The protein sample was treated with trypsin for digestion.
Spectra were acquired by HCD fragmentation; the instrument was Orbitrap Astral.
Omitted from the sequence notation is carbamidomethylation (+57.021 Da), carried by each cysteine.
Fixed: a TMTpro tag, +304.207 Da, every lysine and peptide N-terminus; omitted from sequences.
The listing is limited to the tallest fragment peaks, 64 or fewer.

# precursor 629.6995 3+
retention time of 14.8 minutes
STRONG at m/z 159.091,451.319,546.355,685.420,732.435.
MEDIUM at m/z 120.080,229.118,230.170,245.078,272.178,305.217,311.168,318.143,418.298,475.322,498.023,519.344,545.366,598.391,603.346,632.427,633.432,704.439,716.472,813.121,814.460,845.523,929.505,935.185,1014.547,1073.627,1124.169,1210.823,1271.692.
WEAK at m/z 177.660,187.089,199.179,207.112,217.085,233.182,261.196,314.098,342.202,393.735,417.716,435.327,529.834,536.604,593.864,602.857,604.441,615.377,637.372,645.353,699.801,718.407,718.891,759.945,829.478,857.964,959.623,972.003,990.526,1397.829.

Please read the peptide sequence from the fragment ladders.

In neutral form, the 3+ precursor at m/z 629.6995 has a mass of 1886.077 Da.

y series read C-terminus first; origin at water plus a proton (19.018):
y1 451.319: +432.301 = K(+304.21)
y2 598.391: +147.072 = F
y3 685.420: +87.029 = S
y4 814.460: +129.040 = E
Last y ion to whole peptide (MH+): 1072.62 = an unresolved gap

Series: b; read from: N-terminus; start: a proton (1.007):
b1 418.298: +417.291 = L/I with the terminal +304.21
b2 546.355: +128.057 = Q
b3 732.435: +186.080 = W
b4 845.523: +113.088 = L/I
b6 1073.627: +228.104 = a gap that could be D + L/I, or E + V, or M + P, or N + N

Reading, N- to C-terminus: LQWL{228.104}ESFK (unresolved stretches are given as masses). Any L could be I.

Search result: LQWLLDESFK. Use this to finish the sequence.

Gap 228.104 -> LD (228.111)
The whole peptide comes to 1886.080 Da, against 1886.077 measured.

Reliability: very high
Interpreted peaks: 120.08 immonium F; 159.09 immonium W; 229.12 int LD; 245.08 int DE; 342.20 int LLD; 418.30 b1+; 451.32 y1+; 546.36 b2+; 598.39 y2+; 685.42 y3+; 704.44 a3+; 732.44 b3+; 814.46 y4+; 845.52 b4+; 1073.63 b6+; 1271.69 b8-H2O+